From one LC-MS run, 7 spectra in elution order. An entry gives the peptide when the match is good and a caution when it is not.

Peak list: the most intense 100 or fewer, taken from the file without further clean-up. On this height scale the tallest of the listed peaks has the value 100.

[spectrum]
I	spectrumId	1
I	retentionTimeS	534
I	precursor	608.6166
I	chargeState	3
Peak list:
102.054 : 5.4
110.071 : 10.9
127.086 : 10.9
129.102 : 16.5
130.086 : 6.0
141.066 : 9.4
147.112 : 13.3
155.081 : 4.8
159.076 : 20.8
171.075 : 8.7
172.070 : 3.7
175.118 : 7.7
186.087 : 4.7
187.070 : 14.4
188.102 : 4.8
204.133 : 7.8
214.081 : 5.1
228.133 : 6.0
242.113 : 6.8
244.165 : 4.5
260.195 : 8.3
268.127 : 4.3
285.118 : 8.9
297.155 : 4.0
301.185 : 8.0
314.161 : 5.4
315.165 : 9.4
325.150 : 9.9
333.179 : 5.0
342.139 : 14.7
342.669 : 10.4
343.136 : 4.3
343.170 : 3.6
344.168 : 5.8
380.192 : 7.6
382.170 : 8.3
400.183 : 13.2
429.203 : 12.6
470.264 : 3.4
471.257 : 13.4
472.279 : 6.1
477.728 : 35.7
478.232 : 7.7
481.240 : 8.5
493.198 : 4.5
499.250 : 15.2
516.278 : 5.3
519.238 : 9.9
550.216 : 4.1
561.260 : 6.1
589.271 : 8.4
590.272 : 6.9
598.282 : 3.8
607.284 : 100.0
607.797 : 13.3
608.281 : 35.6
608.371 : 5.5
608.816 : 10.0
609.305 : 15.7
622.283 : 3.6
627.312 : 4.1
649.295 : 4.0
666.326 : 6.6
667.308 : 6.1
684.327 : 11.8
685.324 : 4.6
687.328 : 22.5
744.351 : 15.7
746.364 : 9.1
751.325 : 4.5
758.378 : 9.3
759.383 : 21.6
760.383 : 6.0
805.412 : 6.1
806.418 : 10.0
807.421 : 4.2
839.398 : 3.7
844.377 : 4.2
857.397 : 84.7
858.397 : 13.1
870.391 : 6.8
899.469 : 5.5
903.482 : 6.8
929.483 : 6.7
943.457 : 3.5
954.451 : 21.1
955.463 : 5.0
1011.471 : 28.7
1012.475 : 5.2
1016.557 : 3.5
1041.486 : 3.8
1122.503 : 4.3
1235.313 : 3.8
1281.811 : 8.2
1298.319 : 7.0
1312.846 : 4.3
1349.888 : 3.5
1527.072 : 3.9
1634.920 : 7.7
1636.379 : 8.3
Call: GEP(ox)GATGVQGPP(ox)GPAGEEGK (confidence 65%)
Explained peaks:
y1: 147.112
y2: 204.133
y3: 333.179
y5: 519.238
y7: 687.328
y7^2+: 344.168
y8: 744.351
y9: 857.397
y9^2+: 429.203
y10: 954.451
y10^2+: 477.728
y11: 1011.471
b2: 187.070
b10: 870.391
y1-H2O: 129.102
y1-NH3: 130.086
y3-H2O: 315.165
y12-NH3: 1122.503
y12-H2O^2+: 561.260
b8-H2O: 667.308
a2: 159.076
GP-CO internal: 127.086
GP internal: 155.081
P(ox)G internal: 171.075
QG internal: 186.087
VQ internal: 228.133
P(ox)GA internal: 242.113
GPP(ox) internal: 268.127
GPP(ox)G internal: 325.150
P(ox)GATG internal: 400.183
P(ox)GATGV internal: 499.250
imm. E: 102.054
y10^2+ M+1: 478.232
y9 M+1: 858.397
y10 M+1: 955.463
y11 M+1: 1012.475

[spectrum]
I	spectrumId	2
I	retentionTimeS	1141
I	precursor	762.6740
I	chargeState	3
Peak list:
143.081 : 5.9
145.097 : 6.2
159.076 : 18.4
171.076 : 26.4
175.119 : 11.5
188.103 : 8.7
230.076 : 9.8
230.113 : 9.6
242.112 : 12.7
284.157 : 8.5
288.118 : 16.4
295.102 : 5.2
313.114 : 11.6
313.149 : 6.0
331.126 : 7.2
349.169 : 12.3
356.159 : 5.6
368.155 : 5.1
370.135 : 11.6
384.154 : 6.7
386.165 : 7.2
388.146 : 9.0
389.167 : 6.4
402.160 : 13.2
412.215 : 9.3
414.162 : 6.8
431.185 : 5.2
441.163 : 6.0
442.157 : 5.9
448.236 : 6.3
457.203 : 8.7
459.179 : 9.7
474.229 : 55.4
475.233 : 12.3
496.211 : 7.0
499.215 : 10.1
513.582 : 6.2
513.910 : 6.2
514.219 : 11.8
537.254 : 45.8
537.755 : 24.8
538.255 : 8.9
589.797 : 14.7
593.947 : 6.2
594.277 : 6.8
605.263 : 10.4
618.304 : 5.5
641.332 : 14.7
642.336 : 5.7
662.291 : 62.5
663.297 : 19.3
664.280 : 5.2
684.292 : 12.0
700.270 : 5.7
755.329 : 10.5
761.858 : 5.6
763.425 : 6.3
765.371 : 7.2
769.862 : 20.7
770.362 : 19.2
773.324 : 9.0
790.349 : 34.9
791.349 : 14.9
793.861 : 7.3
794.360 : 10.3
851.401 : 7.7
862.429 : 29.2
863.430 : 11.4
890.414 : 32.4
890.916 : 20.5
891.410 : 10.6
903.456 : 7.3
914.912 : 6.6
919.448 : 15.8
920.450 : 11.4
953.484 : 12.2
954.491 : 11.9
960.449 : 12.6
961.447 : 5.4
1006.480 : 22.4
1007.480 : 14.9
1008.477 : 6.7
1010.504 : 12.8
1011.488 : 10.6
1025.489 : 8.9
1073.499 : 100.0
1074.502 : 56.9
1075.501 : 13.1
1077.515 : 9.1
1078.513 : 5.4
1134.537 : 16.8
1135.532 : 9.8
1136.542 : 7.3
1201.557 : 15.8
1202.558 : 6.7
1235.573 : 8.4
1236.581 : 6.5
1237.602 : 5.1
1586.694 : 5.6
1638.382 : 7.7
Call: GSP(ox)GPSGTP(ox)GDTGP(ox)P(ox)GLQGMP(ox)GER (confidence 15%); else GSP(ox)GP(ox)SGTP(ox)GDTGPP(ox)GLQGMP(ox)GER (confidence 10%); else GSPGP(ox)SGTP(ox)GDTGP(ox)P(ox)GLQGMP(ox)GER (confidence 10%)
Explained peaks (first sequence):
y1: 175.119
y4: 474.229
y5: 605.263
y6: 662.291
y7: 790.349
y9: 960.449
y10: 1073.499
y10^2+: 537.254
b6: 499.215
y4-NH3: 457.203
y7-NH3: 773.324
a3: 230.113
GPS internal: 242.112
GDTG internal: 331.126
P(ox)GLQ internal: 412.215
y4 M+1: 475.233
y10^2+ M+1: 537.755
y10^2+ M+2: 538.255
y6 M+1: 663.297
y7 M+1: 791.349
y9 M+1: 961.447
y10 M+1: 1074.502
y10 M+2: 1075.501

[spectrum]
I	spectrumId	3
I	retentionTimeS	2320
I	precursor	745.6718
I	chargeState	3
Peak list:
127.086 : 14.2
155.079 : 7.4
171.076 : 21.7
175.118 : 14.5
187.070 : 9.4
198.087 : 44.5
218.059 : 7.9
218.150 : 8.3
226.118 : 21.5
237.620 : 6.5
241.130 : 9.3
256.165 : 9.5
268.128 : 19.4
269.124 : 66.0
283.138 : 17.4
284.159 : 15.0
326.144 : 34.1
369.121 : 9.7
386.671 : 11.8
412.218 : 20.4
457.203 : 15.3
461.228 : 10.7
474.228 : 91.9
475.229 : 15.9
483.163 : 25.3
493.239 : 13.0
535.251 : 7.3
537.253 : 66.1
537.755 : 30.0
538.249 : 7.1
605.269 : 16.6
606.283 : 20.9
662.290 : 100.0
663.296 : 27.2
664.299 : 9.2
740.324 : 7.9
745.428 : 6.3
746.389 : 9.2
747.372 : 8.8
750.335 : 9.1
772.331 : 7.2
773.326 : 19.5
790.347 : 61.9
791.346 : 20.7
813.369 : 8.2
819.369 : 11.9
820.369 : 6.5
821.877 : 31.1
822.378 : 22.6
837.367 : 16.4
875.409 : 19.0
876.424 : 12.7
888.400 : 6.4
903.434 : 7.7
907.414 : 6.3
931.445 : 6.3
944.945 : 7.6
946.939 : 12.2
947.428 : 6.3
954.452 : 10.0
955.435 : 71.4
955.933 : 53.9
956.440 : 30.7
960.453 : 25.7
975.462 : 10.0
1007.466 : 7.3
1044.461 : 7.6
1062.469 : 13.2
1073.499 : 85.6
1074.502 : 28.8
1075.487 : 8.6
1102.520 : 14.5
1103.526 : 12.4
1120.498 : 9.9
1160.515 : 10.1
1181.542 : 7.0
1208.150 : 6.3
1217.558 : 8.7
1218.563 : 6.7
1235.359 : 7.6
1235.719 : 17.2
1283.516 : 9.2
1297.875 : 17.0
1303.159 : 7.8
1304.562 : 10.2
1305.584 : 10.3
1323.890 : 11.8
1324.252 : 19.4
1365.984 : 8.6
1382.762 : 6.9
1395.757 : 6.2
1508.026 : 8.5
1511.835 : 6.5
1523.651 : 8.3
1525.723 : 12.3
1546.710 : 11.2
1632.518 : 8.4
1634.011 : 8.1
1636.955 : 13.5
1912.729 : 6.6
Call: GAAGPDGPP(ox)GAQGP(ox)P(ox)GLQGMP(ox)GER (confidence 15%); else GAAGP(ox)DGPP(ox)GAQGPP(ox)GLQGMP(ox)GER (confidence 10%); else GAAGPDGP(ox)P(ox)GAQGPP(ox)GLQGMP(ox)GER (confidence 10%)
Explained peaks (first sequence):
y1: 175.118
y4: 474.228
y4^2+: 237.620
y5: 605.269
y6: 662.290
y7: 790.347
y8: 903.434
y9: 960.453
y10: 1073.499
y10^2+: 537.253
y4-NH3: 457.203
y7-H2O: 772.331
y7-NH3: 773.326
y7-H2O^2+: 386.671
AGP internal: 226.118
GPP(ox) internal: 268.128
P(ox)GL internal: 284.159
P(ox)GLQ internal: 412.218
y4 M+1: 475.229
y10^2+ M+1: 537.755
y6 M+1: 663.296
y6 M+2: 664.299
y7 M+1: 791.346
y10 M+1: 1074.502

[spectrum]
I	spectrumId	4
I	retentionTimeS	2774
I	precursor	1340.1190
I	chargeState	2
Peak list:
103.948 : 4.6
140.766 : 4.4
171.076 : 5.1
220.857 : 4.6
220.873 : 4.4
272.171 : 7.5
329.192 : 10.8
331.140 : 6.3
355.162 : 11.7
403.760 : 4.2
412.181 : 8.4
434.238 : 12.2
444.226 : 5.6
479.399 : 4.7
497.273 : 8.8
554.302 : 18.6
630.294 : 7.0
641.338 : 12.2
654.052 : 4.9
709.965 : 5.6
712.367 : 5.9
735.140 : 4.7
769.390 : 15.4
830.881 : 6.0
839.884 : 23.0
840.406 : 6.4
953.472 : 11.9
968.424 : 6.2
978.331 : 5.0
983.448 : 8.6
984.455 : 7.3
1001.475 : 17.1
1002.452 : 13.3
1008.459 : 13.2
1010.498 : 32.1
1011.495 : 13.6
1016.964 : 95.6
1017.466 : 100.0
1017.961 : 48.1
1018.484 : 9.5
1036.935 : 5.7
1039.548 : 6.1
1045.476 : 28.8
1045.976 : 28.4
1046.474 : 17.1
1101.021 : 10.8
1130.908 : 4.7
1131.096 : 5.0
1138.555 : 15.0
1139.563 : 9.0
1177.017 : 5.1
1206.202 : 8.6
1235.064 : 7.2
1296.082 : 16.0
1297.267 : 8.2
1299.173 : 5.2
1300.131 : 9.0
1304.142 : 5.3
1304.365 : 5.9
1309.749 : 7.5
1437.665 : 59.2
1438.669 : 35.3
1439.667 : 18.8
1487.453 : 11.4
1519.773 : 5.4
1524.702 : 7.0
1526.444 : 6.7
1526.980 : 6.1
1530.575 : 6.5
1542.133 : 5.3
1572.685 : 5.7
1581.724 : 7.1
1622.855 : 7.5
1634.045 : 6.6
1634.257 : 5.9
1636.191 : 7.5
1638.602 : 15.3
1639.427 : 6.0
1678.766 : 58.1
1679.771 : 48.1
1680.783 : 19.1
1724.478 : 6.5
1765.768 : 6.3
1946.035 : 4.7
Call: GFSGLQGPP(ox)GSPGSP(ox)GEQGPSGASGPAGPR (confidence 70%)
Explained peaks:
y2: 272.171
y3: 329.192
y5: 497.273
y6: 554.302
y7: 641.338
y8: 712.367
y9: 769.390
y11: 953.472
y12: 1010.498
y13: 1138.555
y16: 1437.665
y17: 1524.702
y18: 1581.724
y19: 1678.766
y19^2+: 839.884
y22^2+: 968.424
y23^2+: 1016.964
y24^2+: 1045.476
b11: 1001.475
y19-H2O^2+: 830.881
y23-NH3^2+: 1008.459
b4-H2O: 331.140
b5-H2O: 444.226
b7-NH3: 630.294
b11-H2O: 983.448
P(ox)G internal: 171.076
PP(ox)GS internal: 355.162
EQGP internal: 412.181
b11-H2O M+1: 984.455
y12 M+1: 1011.495
y23^2+ M+1: 1017.466
y23^2+ M+2: 1017.961
y24^2+ M+1: 1045.976
y24^2+ M+2: 1046.474
y13 M+1: 1139.563
y16 M+1: 1438.669
y16 M+2: 1439.667
y19 M+1: 1679.771
y19 M+2: 1680.783

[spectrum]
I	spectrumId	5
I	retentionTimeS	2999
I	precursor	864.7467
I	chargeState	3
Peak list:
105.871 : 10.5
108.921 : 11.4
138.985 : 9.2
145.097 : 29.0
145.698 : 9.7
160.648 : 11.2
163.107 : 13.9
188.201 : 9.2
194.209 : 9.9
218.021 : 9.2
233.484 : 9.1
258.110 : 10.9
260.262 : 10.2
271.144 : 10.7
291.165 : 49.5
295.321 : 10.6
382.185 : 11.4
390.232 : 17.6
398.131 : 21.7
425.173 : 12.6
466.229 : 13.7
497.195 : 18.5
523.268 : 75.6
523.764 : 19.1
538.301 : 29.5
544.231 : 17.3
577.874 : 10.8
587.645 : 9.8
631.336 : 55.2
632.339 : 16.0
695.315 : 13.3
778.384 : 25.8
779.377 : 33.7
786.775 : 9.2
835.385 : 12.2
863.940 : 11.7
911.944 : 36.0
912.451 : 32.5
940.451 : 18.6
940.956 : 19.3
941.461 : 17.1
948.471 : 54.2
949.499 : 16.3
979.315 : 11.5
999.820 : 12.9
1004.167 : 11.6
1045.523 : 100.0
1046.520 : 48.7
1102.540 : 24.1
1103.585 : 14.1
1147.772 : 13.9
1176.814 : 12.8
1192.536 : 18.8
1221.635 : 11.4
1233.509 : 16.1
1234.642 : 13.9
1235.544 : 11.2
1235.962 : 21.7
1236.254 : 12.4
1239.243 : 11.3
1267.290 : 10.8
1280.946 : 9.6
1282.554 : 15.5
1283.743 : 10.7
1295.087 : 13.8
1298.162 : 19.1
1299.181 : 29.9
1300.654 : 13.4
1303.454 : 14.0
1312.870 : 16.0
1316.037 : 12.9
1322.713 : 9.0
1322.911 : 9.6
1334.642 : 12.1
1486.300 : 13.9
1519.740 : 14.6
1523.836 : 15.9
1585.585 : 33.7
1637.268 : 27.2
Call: unidentified

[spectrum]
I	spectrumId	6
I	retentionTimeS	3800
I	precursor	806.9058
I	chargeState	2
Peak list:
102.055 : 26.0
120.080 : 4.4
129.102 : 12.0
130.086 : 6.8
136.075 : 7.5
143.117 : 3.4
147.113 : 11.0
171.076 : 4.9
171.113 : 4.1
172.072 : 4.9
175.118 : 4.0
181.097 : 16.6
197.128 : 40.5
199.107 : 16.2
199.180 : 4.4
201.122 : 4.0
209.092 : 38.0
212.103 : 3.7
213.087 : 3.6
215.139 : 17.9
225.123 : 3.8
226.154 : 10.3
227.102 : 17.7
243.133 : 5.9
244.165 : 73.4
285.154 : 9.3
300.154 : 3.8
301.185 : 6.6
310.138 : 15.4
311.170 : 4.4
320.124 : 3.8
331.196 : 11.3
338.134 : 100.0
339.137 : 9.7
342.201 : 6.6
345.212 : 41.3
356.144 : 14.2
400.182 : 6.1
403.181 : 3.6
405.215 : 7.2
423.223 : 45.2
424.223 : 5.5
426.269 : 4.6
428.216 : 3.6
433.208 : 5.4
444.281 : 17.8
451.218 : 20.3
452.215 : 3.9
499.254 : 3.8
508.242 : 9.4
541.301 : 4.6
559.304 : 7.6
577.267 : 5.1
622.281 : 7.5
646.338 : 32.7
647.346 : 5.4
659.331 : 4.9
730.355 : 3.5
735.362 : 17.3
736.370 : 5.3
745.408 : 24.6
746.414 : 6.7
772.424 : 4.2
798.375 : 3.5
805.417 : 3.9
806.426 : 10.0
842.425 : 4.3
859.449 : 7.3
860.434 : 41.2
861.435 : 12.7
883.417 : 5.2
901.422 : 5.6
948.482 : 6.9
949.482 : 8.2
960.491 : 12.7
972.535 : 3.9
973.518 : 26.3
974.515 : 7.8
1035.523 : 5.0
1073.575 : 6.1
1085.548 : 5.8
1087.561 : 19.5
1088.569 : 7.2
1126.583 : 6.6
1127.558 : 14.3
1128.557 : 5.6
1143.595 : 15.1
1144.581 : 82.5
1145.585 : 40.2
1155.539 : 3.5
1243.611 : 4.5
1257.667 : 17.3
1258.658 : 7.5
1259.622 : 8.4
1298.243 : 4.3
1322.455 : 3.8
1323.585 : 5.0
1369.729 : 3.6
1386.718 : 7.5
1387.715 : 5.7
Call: EPEIGNLN(deam)VSDVTPK (confidence 99%)
Precursor mass error: -1.3 ppm
Explained peaks:
y1: 147.113
y2: 244.165
y3: 345.212
y4: 444.281
y5: 559.304
y6: 646.338
y7: 745.408
y8: 860.434
y9: 973.518
y10: 1087.561
y11: 1144.581
y12: 1257.667
y13: 1386.718
b2: 227.102
b3: 356.144
y1-H2O: 129.102
y1-NH3: 130.086
y2-H2O: 226.154
y4-H2O: 426.269
y5-H2O: 541.301
y8-H2O: 842.425
y11-NH3: 1127.558
b2-H2O: 209.092
b3-H2O: 338.134
b4-H2O: 451.218
b5-H2O: 508.242
b6-H2O: 622.281
b7-H2O: 735.362
a1: 102.055
a2: 199.107
IG-CO internal: 143.117
IG internal: 171.113
GN internal: 172.072
VT internal: 201.122
EI-CO internal: 215.139
EI-H2O internal: 225.123
EI internal: 243.133
IGN internal: 285.154
EIG internal: 300.154
GNLN(deam) internal: 400.182
SDVT internal: 403.181
b3-H2O M+1: 339.137
y6 M+1: 647.346
b7-H2O M+1: 736.370
y7 M+1: 746.414
y8 M+1: 861.435
y9 M+1: 974.515
y10 M+1: 1088.569
y11-NH3 M+1: 1128.557
y11 M+1: 1145.585
y13 M+1: 1387.715

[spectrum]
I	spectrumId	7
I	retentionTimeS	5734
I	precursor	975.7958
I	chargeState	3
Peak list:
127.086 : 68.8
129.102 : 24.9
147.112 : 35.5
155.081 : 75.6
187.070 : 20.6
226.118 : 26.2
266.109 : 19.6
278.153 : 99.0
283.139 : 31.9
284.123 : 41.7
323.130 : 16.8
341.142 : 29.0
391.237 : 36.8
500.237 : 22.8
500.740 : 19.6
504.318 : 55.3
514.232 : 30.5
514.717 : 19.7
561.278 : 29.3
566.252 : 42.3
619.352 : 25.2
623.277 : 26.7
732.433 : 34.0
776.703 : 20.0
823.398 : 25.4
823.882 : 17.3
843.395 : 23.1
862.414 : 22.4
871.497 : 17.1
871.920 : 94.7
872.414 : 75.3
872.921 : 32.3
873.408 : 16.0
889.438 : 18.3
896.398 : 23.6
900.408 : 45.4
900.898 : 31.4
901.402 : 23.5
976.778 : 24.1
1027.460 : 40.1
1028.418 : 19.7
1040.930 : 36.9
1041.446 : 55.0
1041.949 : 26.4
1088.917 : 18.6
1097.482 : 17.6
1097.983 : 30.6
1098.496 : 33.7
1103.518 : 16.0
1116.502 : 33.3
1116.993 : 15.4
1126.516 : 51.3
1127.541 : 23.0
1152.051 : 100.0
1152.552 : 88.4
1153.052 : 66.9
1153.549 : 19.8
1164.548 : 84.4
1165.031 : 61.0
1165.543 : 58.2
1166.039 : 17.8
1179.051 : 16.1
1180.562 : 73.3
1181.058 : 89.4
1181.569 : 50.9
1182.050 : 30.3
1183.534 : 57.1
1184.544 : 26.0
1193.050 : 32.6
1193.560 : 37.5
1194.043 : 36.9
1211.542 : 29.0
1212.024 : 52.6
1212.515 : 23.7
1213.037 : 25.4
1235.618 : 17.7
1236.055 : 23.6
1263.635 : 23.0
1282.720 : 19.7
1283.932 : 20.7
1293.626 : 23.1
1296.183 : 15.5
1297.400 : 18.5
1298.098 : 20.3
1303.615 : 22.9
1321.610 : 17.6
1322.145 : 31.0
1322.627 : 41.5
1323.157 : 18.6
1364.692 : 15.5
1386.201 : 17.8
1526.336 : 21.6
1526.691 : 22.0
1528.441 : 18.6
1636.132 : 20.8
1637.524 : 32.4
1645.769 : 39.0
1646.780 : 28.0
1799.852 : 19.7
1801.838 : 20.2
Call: GPEGPQGPP(ox)GHVGPP(ox)GPDEC(cam)EILDIIMK (confidence 70%)
Explained peaks:
y1: 147.112
y2: 278.153
y3: 391.237
y4: 504.318
y5: 619.352
y6: 732.433
y10: 1263.635
y14: 1645.769
y14^2+: 823.398
y15^2+: 871.920
y16: 1799.852
y20^2+: 1103.518
y21^2+: 1152.051
y22^2+: 1180.562
y25^2+: 1321.610
b2: 155.081
b3: 284.123
b4: 341.142
b6: 566.252
b7: 623.277
b11: 1027.460
b11^2+: 514.232
b12: 1126.516
b13: 1183.534
b19^2+: 896.398
b21^2+: 1040.930
b22^2+: 1097.482
b24^2+: 1211.542
y1-H2O: 129.102
y23-NH3^2+: 1236.055
b3-H2O: 266.109
b4-H2O: 323.130
a2: 127.086
EG internal: 187.070
PQ internal: 226.118
GPQ internal: 283.139
PP(ox)GHVG internal: 561.278
y15^2+ M+1: 872.414
y15^2+ M+2: 872.921
b22^2+ M+1: 1097.983
y21^2+ M+1: 1152.552
y21^2+ M+2: 1153.052
y21^2+ M+3: 1153.549
y22^2+ M+1: 1181.058
y22^2+ M+2: 1181.569
b13 M+1: 1184.544
y14 M+1: 1646.780

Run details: Proteolytic enzyme: trypsin. Instrument | LTQ Orbitrap Velos.